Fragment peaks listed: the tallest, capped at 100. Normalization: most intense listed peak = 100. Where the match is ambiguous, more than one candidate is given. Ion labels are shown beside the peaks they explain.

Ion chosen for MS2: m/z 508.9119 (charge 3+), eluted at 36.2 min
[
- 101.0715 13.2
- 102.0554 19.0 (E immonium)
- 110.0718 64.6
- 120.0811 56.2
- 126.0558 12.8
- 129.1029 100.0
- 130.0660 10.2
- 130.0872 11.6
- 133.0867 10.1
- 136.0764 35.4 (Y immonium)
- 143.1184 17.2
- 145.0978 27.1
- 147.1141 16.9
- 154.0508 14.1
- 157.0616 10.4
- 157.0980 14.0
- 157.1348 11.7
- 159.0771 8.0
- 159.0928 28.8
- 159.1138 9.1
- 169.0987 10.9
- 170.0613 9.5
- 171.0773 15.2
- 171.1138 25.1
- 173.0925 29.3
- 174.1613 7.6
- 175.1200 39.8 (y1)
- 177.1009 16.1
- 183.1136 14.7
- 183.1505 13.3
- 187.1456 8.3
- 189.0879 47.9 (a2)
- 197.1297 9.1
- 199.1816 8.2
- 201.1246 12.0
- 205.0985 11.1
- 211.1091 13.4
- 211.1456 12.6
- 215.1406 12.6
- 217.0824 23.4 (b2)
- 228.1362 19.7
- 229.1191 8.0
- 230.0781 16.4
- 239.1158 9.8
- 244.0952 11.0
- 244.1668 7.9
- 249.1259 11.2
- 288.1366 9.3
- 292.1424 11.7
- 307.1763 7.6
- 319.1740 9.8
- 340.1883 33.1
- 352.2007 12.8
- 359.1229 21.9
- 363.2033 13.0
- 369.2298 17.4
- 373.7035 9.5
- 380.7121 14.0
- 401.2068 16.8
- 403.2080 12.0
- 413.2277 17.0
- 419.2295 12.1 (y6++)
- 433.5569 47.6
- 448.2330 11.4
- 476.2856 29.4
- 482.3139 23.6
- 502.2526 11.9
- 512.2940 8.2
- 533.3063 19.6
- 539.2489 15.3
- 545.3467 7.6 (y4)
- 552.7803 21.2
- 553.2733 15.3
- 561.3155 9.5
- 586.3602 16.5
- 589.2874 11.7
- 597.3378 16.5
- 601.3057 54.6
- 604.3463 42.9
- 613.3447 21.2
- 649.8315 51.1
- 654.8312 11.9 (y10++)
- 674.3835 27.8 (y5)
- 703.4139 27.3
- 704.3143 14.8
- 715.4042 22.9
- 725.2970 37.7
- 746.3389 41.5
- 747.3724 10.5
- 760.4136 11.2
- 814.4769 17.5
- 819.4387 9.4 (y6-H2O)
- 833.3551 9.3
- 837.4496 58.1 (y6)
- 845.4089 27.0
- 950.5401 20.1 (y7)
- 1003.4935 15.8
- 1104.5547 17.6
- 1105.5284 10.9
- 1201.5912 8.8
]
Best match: SEDNEIYEELKR
Estimated confidence: 0.90
Modified residues: none | Molecular formula: C64H101N17O26 | Calculated monoisotopic mass: 1523.7104 Da | Precursor error: +2.3 ppm | Intensity explained: 16% | Cleavages seen: 6 of 11 | Measured neutral mass: 1523.714 Da | Stretches of unproven order: S1-E2, D3-E5, E9-K11
Another precursor seems to contribute: INPPTGADFHITSR/3 at m/z 509.26, with b2 228.1362, y3 363.2033, y4 476.2856, y5 613.3447, y6 760.4136, y10 1104.5547

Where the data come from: The sample was prepared from Saccharomyces cerevisiae. Recorded for this sample: material: mitochondria; method: Orbitrap Exploris 480, DDA positive mode. Protein digestion was performed with trypsin.